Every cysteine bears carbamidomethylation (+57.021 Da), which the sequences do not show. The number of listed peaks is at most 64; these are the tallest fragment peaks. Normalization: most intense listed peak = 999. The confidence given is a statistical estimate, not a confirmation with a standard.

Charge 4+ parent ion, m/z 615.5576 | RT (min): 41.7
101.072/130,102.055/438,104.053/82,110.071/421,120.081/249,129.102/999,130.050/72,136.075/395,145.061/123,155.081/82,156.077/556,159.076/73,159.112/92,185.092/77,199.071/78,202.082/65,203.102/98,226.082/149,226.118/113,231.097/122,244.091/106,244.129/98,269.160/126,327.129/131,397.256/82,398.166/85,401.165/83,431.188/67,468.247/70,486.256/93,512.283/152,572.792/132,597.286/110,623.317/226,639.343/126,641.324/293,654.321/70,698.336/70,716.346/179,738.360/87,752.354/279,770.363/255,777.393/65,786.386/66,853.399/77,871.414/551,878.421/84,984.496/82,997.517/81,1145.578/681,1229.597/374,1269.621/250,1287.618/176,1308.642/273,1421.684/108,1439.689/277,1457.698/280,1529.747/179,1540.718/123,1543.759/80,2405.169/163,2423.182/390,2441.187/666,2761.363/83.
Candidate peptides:
1) ENTAKIKQCVDSTLTEEDKIH (99%)
Mods: only the fixed ones
Error: +0.1 ppm
Explained intensity: 44%
Bonds covered: 10 of 20
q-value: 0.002
Marked peaks:
mz,ion
156.077,y1
269.160,y2
397.256,y3
512.283,y4
641.324,y5
770.363,y6
871.414,y7
984.496,y8
777.393,y20(3+)
244.091,b2
738.360,b13(2+)
623.317,y5-H2O
752.354,y6-H2O
853.399,y7-H2O
226.082,b2-H2O
327.129,b3-H2O
398.166,b4-H2O
639.343,b6-H2O
1269.621,b11-H2O
1457.698,b13-H2O
786.386,b14-NH3(2+)
102.055,a1
203.102,internal-TE-CO
231.097,internal-TE
244.129,internal-DK
486.256,internal-EDKI
101.072,Imm-Q
110.071,Imm-H

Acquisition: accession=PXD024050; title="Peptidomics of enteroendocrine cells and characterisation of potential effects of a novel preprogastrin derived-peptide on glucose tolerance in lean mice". Organism of origin: Mus musculus. Peptides analyzed as is, no protease digest. Source instrument: Q Exactive.